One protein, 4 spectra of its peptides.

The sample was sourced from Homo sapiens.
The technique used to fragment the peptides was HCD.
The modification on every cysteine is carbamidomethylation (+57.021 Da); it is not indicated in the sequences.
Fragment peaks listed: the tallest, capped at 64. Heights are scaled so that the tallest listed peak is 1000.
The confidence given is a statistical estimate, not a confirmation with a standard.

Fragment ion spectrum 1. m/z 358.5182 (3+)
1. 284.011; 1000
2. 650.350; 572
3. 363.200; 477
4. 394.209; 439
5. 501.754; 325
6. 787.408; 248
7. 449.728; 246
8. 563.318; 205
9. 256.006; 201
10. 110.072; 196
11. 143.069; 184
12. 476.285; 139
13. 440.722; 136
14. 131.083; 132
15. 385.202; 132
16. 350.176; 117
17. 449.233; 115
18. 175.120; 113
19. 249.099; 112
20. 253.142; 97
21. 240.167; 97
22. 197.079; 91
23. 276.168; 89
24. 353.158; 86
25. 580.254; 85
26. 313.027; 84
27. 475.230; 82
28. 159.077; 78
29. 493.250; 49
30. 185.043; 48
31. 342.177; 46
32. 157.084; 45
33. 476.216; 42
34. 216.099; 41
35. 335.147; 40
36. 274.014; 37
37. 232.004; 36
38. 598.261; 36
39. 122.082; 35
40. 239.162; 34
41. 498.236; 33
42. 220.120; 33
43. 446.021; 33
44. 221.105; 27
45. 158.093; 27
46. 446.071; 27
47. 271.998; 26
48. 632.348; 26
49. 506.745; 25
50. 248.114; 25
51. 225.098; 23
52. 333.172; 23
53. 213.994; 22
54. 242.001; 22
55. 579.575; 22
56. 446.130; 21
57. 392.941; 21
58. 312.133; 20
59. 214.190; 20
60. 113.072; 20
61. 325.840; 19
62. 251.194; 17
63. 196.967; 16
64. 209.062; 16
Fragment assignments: y1 +R 175.120, y2 +T 276.168, y3 +S 363.200, y4 +L 476.285, y5 +S 563.318, y6 +S 650.350, y7 +H 787.408, y7(2+) 394.209, y9(2+) +SQ 501.754, b2 +AS 159.077, b6 598.261, y1-17 158.093, y7-18(2+) 385.202, y8-18(2+) 449.233, y8-17(2+) 449.728, b6-18 580.254, a2 131.083, int(SQ) 216.099, int(HS) 225.098, int(HSS) 312.133, int(SQH-18) 335.147, int(SQH) 353.158, imm(H) 110.072
Best candidate: ASQHSSLSTR
Estimated probability: 0.99

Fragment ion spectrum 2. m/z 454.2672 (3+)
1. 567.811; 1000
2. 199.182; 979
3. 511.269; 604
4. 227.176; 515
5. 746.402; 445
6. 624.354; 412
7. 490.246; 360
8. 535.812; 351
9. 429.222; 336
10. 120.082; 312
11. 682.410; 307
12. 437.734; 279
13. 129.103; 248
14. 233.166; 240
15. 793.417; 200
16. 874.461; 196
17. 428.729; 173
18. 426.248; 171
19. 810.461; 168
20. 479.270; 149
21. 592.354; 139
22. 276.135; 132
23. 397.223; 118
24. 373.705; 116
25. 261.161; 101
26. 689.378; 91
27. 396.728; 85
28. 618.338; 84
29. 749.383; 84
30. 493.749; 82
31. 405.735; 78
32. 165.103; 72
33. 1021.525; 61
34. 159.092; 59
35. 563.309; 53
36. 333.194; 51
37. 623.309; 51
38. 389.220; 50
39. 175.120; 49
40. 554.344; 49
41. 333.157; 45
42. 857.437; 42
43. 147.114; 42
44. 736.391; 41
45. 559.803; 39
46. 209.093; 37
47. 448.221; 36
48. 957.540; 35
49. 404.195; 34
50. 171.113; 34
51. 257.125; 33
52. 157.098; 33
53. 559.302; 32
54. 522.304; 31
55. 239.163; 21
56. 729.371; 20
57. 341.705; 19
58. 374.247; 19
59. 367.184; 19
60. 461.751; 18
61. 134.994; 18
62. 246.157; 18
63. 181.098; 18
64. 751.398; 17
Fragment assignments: y1 +R 175.120, y2 +A 246.157, y4 +PM[+15.9949] 490.246, y5 +K 618.338, y6 +A 689.378, y7 +G 746.402, y7(2+) 373.705, y8 +Q 874.461, y8(2+) 437.734, y9 +F 1021.525, y9(2+) 511.269, y10(2+) +L 567.811, y11(2+) +L 624.354, b2 +IL 227.176, y4-64 426.248, y5-64 554.344, y7-17 729.371, y7-64(2+) 341.705, y8-64 810.461, y8-17 857.437, y8-64(2+) 405.735, y8-17(2+) 429.222, y9-64(2+) 479.270, y10-64(2+) 535.812, y10-17(2+) 559.302, y11-64(2+) 592.354, a2 199.182, int(LF-28) 233.166, int(QGA) 257.125, int(LF) 261.161, int(FQ) 276.135, int(FQG) 333.157, int(LLF) 374.247, int(LFQ) 389.220, int(FQGA) 404.195, imm(F) 120.082, y10-17(2+) isotope 559.803
Best candidate: ILLFQGAKPM[+15.9949]AR
Estimated probability: 0.99

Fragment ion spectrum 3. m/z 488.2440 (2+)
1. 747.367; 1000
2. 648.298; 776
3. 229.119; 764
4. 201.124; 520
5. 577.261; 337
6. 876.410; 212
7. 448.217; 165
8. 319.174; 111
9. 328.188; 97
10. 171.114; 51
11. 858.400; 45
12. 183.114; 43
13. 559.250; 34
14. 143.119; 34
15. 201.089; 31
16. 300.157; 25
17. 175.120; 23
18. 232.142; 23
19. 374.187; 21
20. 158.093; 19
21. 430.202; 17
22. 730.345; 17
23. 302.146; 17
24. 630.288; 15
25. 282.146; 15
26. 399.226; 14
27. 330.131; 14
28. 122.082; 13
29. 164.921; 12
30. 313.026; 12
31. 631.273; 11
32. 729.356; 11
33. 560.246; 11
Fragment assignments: y1 +R 175.120, y2 +G 232.142, y3 +S 319.174, y4 +E 448.217, y5 +E 577.261, y6 +A 648.298, y7 +V 747.367, y7(2+) 374.187, y8 +E 876.410, b2 +VE 229.119, b3 +V 328.188, b4 +A 399.226, y1-17 158.093, y3-17 302.146, y4-18 430.202, y5-18 559.250, y6-18 630.288, y6-17 631.273, y7-18 729.356, y7-17 730.345, y8-18 858.400, a2 201.124, int(VA-28) 143.119, int(VA) 171.114, int(AE) 201.089, int(EVA-18) 282.146, int(EVA) 300.157, int(AEE) 330.131
Best candidate: VEVAEESGR
Estimated probability: 0.99

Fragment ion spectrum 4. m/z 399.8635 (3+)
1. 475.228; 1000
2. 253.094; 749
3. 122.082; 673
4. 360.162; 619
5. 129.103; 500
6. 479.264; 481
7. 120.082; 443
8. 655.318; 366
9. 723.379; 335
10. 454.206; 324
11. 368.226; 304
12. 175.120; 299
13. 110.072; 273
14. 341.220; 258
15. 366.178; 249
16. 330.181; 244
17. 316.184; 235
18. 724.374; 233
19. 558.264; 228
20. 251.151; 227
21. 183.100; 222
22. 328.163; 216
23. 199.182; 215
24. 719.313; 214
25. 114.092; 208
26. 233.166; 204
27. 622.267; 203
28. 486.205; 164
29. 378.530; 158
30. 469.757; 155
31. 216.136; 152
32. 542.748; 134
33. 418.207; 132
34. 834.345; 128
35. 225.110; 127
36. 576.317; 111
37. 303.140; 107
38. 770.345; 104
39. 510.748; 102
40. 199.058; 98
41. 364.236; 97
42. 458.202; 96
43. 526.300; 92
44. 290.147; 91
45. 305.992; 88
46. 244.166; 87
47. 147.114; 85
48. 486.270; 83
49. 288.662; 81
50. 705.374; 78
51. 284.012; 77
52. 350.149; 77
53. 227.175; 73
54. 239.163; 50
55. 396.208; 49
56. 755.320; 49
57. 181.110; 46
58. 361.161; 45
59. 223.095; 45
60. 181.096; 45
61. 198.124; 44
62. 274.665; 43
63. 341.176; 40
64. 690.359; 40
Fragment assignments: y1 +R 175.120, y2 +D 290.147, y3 +Q 418.207, y4 +G 475.228, y5 +M[+15.9949] 622.267, y6 +P 719.313, y6(2+) 360.162, y7 +D 834.345, y8(2+) +H 486.205, y9(2+) +L 542.748, b2 +LL 227.175, b3 +H 364.236, b4 +D 479.264, b5 +P 576.317, b5(2+) 288.662, y4-17 458.202, y5-64 558.264, y6-64 655.318, y6-64(2+) 328.163, y7-64 770.345, y8-64(2+) 454.206, y9-64(2+) 510.748, a2 199.182, p-64(3+) 378.530, int(HDP) 350.149, int(LHD) 366.178, imm(H) 110.072
Best candidate: LLHDPM[+15.9949]GQDR
Estimated probability: 0.99

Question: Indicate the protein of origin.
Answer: Thioredoxin domain-containing protein 15 (TXNDC15, Q96J42).

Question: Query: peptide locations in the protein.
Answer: VEVAEESGR (33-41), LLHDPMGQDR (64-73), ASQHSSLSTR (247-256), ILLFQGAKPMAR (265-276).

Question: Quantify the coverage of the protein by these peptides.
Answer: The peptides cover 41 of the 360 residues, i.e. 11%.